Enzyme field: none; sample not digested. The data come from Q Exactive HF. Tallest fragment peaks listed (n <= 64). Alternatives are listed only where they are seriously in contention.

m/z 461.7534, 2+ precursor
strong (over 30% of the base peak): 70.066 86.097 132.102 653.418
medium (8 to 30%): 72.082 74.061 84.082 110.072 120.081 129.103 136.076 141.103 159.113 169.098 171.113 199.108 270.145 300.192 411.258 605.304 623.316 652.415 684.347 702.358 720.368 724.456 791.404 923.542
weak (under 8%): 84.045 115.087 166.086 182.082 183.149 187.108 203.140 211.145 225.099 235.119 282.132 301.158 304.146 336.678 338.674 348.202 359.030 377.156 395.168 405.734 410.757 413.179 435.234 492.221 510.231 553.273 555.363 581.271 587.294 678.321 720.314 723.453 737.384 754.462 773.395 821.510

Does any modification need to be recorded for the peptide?
Modifications to report: none.

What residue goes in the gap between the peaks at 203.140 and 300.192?
The step is 97.052; proline (P) has residue mass 97.053 and matches it.

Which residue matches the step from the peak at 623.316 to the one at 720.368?
The separation is 97.052, consistent with proline (P) at residue mass 97.053.

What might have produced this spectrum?
LPHSSTPAL
Confidence: high, 99%
Lower-ranked matches: none found

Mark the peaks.
132.102  y1+
203.140  y2+
300.192  y3+
211.145  b2+
348.202  b3+
435.234  b4+
623.316  b6+
720.368  b7+
791.404  b8+
605.304  b6-H2O+
702.358  b7-H2O+
773.395  b8-H2O+
183.149  a2+
141.103  internal PA-CO
169.098  internal PA
171.113  internal TP-CO
199.108  internal TP
225.099  internal HS
235.119  internal PH
270.145  internal TPA
413.179  internal HSST
510.231  internal PHSST
70.066  imm(P)
74.061  imm(T)
86.097  imm(L/I)
110.072  imm(H)

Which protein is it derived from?
Zinc finger CCHC domain-containing protein 2 (ZCCHC2, Q9C0B9), residues 800 to 808.